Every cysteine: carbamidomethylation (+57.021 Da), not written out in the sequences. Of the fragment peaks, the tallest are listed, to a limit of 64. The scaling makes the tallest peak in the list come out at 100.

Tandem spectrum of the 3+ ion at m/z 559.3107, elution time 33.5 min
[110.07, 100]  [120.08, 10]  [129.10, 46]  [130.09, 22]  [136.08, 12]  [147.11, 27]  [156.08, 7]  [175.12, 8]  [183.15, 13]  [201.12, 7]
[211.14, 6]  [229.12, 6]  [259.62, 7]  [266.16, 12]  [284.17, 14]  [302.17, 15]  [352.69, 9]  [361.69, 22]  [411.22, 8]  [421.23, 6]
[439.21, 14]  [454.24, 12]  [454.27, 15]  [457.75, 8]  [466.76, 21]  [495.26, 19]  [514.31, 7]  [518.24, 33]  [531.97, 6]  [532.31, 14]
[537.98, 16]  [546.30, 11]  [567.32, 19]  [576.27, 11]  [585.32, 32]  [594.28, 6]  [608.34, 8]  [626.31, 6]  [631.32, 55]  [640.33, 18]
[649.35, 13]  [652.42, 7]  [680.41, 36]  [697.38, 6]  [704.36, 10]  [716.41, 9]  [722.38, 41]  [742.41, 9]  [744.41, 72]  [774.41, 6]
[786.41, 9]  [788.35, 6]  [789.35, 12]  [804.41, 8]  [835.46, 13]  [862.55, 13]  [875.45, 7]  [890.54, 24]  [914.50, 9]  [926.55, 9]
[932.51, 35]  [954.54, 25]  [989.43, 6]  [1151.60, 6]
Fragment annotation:
- 147.11: y1
- 284.17: y2
- 454.27: y4
- 585.32: y5
- 722.38: y6
- 361.69: y6^2+
- 835.46: y7
- 932.51: y8
- 466.76: y8^2+
- 518.24: b4
- 259.62: b4^2+
- 631.32: b5
- 744.41: b6
- 421.23: b7^2+
- 954.54: b8
- 546.30: b9^2+
- 640.33: b11^2+
- 129.10: y1-H2O
- 130.09: y1-NH3
- 266.16: y2-H2O
- 120.08: b2-NH3^2+
- 454.24: b4-CH4SO
- 567.32: b5-CH4SO
- 680.41: b6-CH4SO
- 890.54: b8-CH4SO
- 716.41: a6
- 926.55: a8
- 537.98: parent-CH4SO^3+
- 183.15: internal LP-CO
- 201.12: internal DL-CO
- 211.14: internal LP
- 229.12: internal DL
- 439.21: internal LHMG
- 649.35: internal PLHMGL
- 110.07: imm(H)
Candidate: VRM[Oxidation]DLLPLHMGLHK [99%]
Modifications: oxidation on M3 | Elemental formula: C74H126N22O18S2 | Precursor mass error: +2.4 ppm | Matched intensity: 76% | Bonds covered: 10 of 13 | Protein match: Protein-glutamine gamma-glutamyltransferase 2 (TGM2, P21980) | Location: 650-663 | Measured neutral mass: 1674.910 Da | Order taken from the database: V1-D4

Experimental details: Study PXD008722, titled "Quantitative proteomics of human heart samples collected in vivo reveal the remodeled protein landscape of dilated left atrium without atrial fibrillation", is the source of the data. This sample is of Homo sapiens origin. Conditions of this sample: material: right atrium biopsy; clinical group: mitral valve regurgitation; fraction: 6. Enzyme used for proteolysis: trypsin. Acquired on Q Exactive with HCD.